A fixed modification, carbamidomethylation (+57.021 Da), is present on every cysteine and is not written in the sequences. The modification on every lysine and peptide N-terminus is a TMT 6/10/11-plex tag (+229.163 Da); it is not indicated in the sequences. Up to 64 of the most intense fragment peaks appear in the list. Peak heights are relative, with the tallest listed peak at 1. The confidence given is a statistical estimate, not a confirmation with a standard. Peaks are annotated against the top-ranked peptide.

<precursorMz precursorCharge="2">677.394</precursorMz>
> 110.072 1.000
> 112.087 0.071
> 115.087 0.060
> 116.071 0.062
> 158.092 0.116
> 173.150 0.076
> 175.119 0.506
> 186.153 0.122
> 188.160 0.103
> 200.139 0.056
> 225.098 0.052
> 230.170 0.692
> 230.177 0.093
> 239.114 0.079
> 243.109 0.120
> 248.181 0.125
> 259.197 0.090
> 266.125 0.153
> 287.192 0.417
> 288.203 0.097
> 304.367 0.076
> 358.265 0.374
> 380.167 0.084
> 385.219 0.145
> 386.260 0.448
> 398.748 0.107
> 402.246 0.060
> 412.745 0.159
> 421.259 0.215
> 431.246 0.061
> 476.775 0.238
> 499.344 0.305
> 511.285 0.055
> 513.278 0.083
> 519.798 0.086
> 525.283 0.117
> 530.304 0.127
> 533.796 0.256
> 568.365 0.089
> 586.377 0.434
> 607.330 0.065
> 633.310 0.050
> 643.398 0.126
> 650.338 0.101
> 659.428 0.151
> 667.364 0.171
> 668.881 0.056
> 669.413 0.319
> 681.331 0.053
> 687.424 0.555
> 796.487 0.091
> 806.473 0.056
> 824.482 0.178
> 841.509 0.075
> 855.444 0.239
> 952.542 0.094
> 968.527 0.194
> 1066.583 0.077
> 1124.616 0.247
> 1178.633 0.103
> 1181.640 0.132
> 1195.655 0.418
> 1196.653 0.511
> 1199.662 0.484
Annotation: 175.119 [y1 +R] | 288.203 [y2 +I] | 402.246 [y3 +N] | 530.304 [y4 +Q] | 667.364 [y5 +H] | 855.444 [y7 +ST] | 968.527 [y8 +L] | 287.192 [b1 +G] | 386.260 [b2 +V] | 499.344 [b3 +L] | 586.377 [b4 +S] | 687.424 [b5 +T] | 824.482 [b6 +H] | 412.745 [b6 2+] | 952.542 [b7 +Q] | 476.775 [b7 2+] | 1066.583 [b8 +N] | 533.796 [b8 2+] | 158.092 [y1-NH3] | 385.219 [y3-NH3] | 513.278 [y4-NH3] | 650.338 [y5-NH3] | 568.365 [b4-H2O] | 669.413 [b5-H2O] | 806.473 [b6-H2O] | 525.283 [b8-NH3 2+] | 259.197 [a1] | 358.265 [a2] | 659.428 [a5] | 796.487 [a6] | 668.881 [precursor-NH3 2+] | 239.114 [TH internal] | 243.109 [QN internal] | 266.125 [HQ internal] | 380.167 [HQN internal] | 110.072 [imm H] | 112.087 [imm R-NH3] | 230.170 [cleaved tag]
Likeliest peptide: GVLSTHQNIR (confidence 0.99)
Modifications: only the fixed ones
Theoretical neutral mass: 1352.7727 Da
Backbone bonds with an ion: 9 of 9
Source protein: Malonate--CoA ligase ACSF3, mitochondrial (ACSF3, Q4G176)
Organism: Homo sapiens
Residues whose order the peaks leave open: none

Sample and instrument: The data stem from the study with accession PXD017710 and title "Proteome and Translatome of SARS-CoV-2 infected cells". Organism(s): Homo sapiens. Experimental condition: run type: fraction series; material: cells; fraction: 8. The peptides result from digestion with trypsin. The instrument in this experiment was Q Exactive HF; ions were fragmented by HCD.